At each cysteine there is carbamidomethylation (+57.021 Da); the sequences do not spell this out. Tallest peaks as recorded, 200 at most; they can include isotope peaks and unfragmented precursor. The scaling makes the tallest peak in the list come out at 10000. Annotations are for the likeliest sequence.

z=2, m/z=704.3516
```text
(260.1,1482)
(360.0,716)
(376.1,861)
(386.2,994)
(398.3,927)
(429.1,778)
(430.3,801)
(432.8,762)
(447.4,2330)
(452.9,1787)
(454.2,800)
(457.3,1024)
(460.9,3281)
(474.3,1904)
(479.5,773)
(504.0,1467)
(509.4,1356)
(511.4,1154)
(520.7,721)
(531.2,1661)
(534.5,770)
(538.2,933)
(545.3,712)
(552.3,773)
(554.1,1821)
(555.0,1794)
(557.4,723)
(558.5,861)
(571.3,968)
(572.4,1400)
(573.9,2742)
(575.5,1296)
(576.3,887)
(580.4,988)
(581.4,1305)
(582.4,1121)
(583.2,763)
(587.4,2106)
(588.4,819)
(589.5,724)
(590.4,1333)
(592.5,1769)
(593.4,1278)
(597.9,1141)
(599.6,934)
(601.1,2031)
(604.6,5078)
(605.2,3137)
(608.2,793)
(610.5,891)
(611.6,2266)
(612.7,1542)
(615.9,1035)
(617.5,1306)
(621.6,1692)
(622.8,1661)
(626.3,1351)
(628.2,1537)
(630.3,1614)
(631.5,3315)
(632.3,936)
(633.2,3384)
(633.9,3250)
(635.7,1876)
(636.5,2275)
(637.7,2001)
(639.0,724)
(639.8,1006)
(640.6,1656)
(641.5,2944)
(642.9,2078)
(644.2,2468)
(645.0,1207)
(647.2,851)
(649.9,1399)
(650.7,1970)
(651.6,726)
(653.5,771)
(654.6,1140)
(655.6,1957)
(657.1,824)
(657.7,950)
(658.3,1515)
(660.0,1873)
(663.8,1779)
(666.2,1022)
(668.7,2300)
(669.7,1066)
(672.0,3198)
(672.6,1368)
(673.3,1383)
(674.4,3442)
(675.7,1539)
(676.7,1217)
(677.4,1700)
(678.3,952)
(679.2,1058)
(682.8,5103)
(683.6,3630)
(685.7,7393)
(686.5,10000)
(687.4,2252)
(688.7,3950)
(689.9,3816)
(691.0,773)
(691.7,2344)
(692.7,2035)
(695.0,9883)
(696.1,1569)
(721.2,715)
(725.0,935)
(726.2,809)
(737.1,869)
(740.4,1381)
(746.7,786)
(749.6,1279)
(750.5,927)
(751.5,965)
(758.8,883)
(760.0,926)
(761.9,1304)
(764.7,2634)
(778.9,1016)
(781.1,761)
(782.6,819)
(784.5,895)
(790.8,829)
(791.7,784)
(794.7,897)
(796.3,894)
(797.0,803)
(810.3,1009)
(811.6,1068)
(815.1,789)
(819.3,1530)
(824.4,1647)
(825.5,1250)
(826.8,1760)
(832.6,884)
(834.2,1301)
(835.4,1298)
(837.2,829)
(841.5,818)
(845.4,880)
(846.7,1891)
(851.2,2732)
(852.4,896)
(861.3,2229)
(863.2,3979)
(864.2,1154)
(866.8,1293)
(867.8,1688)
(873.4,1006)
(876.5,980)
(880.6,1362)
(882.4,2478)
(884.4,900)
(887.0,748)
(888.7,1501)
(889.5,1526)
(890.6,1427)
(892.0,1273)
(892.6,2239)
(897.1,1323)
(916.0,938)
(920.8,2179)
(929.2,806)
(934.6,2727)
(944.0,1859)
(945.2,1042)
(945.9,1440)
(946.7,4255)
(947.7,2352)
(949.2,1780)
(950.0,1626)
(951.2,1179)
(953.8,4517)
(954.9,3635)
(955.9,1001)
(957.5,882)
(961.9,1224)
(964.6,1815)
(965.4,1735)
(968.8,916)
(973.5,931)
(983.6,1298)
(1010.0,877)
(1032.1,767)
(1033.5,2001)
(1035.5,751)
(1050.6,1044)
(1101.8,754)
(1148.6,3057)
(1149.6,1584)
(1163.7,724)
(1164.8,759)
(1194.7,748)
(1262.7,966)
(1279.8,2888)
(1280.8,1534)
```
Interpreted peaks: y2 = 260.1; b4-NH3 = 457.3; b8^2+ = 460.9; b4 = 474.3; b5 = 545.3; y5 = 617.5; b11^2+ or y11-H2O^2+ = 631.5; precursor-H2O^2+ = 695.0; y8 = 934.6; b9 = 1033.5; b10 = 1148.6; b10 iso1 = 1149.6; y10 = 1164.8; y11 = 1279.8; y11 iso1 = 1280.8
Peptide: KDDDAVFEIDIK [98%]
PTMs: none
Calculated mass: 1406.6929 Da
Explained intensity: 11%
Bond coverage: 8 of 11
Termini: one end was not made by the enzyme
Order taken from the database: V6-F7, I11-K12

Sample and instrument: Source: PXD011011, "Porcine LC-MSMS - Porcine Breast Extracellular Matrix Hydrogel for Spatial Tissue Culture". The biological source of the sample is Sus scrofa domesticus. Experimental condition: material: decellularized breast fatty tissue extracellular matrix. Digestion was done with trypsin. Analysis was carried out on LTQ Orbitrap Elite. Expect fragment mass errors of up to 0.5 m/z.